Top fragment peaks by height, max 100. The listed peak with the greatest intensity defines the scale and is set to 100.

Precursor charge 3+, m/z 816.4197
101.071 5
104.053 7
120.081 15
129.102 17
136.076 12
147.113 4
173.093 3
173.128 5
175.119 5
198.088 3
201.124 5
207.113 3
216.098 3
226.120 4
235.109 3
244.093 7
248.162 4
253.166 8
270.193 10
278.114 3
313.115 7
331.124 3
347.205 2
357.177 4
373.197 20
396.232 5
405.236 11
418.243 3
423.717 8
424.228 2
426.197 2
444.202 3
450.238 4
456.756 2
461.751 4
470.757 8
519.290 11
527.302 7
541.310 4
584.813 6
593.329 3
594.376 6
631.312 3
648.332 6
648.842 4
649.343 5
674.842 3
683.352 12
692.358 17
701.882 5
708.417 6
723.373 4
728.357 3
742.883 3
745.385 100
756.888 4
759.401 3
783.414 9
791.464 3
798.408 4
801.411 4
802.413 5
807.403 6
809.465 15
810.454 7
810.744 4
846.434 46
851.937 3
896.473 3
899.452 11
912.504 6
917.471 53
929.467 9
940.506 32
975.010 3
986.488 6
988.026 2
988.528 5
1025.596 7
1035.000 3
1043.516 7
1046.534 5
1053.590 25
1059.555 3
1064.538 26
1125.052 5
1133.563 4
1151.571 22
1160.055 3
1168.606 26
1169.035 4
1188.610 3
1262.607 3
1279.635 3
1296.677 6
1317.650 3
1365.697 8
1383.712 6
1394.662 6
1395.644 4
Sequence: LRPQVNTMIDQSFATPETATAR [confident, 99%]
Modifications: none
Elemental formula: C104H171N31O35S
Calculated monoisotopic mass: 2446.2275 Da
Precursor mass error: +4.0 ppm
Matched intensity: 75%
From protein: N(4)-bis(aminopropyl)spermidine synthase C-terminal domain-containing protein (MMP1657, Q6LWQ1)
Protein positions: 139-160
Taxon: Methanococcus maripaludis
Observed mass: 2446.237 Da
Stretches of unproven order: L1-R2, P3-V5, T20-A21
Assigned peaks: 101.071 = immonium Q, 104.053 = immonium M, 120.081 = immonium F, 173.093 = internal AT, 175.119 = y1, 198.088 = internal NT-H2O, 207.113 = internal SF-CO, 216.098 = internal NT, 226.120 = internal PQ, 235.109 = internal SF, 244.093 = internal DQ, 253.166 = b2-NH3, 270.193 = b2, 313.115 = internal DQS-H2O, 331.124 = internal DQS, 347.205 = y3, 357.177 = internal IDQ, 373.197 = y7^2, 396.232 = b7-H2O^2, 405.236 = b7^2, 418.243 = y4, 423.717 = y8^2, 450.238 = y9-H2O^2, 461.751 = b8-H2O^2, 470.757 = b8^2, 519.290 = y5, 527.302 = b9^2, 584.813 = b10^2, 594.376 = b5, 631.312 = y6-NH3, 648.332 = y6, 648.842 = b11^2, 649.343 = b11^2 M+1, 683.352 = b12-H2O^2, 692.358 = b12^2, 708.417 = b6, 728.357 = y7-NH3, 745.385 = y7, 756.888 = b13-H2O^2, 801.411 = b14^2, 809.465 = b7, 810.744 = parent-NH3^3, 846.434 = y8, 851.937 = b15^2, 899.452 = y9-H2O, 917.471 = y9, 940.506 = b8, 1025.596 = a9, 1046.534 = y10-H2O, 1053.590 = b9, 1064.538 = y10, 1133.563 = y11-H2O, 1151.571 = y11, 1262.607 = y12-NH3, 1279.635 = y12, 1296.677 = b11, 1365.697 = b12-H2O, 1383.712 = b12, 1394.662 = y13

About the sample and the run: Species in the dataset: Nitratidesulfovibrio vulgaris str. Hildenborough and Methanococcus maripaludis S2. Conditions of this sample: treatment: monoculture; material: whole cells; medium: CCMA medium, anaerobic, 37 °C; time: stationary phase. The proteins underwent trypsin digestion. Run on Orbitrap Exploris 480, fragmented with HCD.